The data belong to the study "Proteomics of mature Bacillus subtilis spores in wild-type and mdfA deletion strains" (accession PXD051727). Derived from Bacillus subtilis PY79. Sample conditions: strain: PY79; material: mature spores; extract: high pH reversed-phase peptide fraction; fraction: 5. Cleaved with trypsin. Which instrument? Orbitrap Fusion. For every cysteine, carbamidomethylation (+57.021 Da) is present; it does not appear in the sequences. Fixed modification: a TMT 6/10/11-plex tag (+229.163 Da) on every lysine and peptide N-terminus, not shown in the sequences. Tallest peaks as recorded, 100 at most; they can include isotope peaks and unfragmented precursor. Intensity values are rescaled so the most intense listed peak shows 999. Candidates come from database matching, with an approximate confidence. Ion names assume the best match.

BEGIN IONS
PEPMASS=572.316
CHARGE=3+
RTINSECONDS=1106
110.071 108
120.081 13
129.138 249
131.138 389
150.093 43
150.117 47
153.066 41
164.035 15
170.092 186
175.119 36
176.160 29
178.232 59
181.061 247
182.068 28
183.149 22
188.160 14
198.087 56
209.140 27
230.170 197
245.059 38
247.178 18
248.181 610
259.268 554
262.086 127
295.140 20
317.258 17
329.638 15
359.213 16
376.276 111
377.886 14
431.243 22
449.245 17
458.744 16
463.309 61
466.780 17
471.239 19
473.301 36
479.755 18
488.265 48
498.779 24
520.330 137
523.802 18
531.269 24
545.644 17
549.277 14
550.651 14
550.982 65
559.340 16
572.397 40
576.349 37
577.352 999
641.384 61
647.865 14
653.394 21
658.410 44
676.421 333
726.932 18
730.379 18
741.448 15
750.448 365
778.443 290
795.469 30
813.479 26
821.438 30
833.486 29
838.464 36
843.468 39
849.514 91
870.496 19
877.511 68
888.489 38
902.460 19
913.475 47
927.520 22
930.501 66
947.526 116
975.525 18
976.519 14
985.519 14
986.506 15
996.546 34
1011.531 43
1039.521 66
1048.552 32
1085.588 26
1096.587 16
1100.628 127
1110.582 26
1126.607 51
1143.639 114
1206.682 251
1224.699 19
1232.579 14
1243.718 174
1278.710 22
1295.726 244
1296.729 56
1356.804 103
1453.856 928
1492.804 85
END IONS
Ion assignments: 110.071 H immonium | 129.138 tag reporter | 131.138 tag reporter | 230.170 intact tag | 376.276 y(1) | 463.309 y(2) | 498.779 y(9)-H2O(2+) | 520.330 y(3) | 549.277 int(PISGGH) | 550.982 p-CH4SO(3+) | 559.340 y(4)-H2O | 577.352 y(4) | 658.410 y(5)-H2O | 676.421 y(5) | 795.469 y(6)-H2O | 813.479 y(6) | 838.464 b(7)-CH4SO | 870.496 y(7) | 902.460 b(7) | 927.520 y(8) | 975.525 b(8)-CH4SO | 996.546 y(9)-H2O | 1011.531 a(8) | 1039.521 b(8) | 1206.682 y(11)-H2O | 1224.699 y(11)
Sequences that fit:
- NM[Oxidation]PISGGHVGGSK - high
Modified residues: oxidation on M2
Molecular formula: C67[13C]8H125N19[15N]2O22S
Explained intensity: 36%
Bond coverage: 9 of 12
Source protein: Aerobic glycerol-3-phosphate dehydrogenase (glpD, P18158)
Residues: 410-422
Species: Bacillus subtilis
Neutral mass: 1713.926 Da